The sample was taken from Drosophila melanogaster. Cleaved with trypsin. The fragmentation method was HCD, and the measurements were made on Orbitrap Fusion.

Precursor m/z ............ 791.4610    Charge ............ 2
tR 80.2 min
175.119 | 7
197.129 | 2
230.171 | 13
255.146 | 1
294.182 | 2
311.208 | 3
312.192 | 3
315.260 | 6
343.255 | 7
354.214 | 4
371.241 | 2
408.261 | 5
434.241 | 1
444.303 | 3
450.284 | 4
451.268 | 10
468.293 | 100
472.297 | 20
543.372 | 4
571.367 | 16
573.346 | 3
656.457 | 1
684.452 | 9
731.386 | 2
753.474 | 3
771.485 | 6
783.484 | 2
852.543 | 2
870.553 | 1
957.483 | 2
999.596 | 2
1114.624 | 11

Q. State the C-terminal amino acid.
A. It is arginine (R).

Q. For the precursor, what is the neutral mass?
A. Taking the proton mass 1.00728 off the m/z and then multiplying by 2 gives 1580.907 Da.

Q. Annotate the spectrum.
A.
175.119,y1+ +R
371.241,y3+ +PV
468.293,y4+ +P
343.255,b1+ +(tmt)-I
472.297,b2+ +E
571.367,b3+ +V
684.452,b4+ +I
771.485,b5+ +S
870.553,b6+ +V
999.596,b7+ +E
1114.624,b8+ +D
354.214,y3-NH3+
450.284,y4-H2O+
451.268,y4-NH3+
753.474,b5-H2O+
852.543,b6-H2O+
315.260,a1+
444.303,a2+
543.372,a3+
656.457,a4+
197.129,int(PV)
294.182,int(PPV)
230.171,intact tag

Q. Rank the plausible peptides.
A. {"(tmt)-IEVISVEDPPVR": 0.90}

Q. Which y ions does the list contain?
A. y1, y3 and y4.

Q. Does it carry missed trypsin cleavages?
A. The peptide contains none.

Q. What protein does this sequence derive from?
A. Electron transfer flavoprotein subunit beta (Etfb, Q8MR58), residues 221 to 232.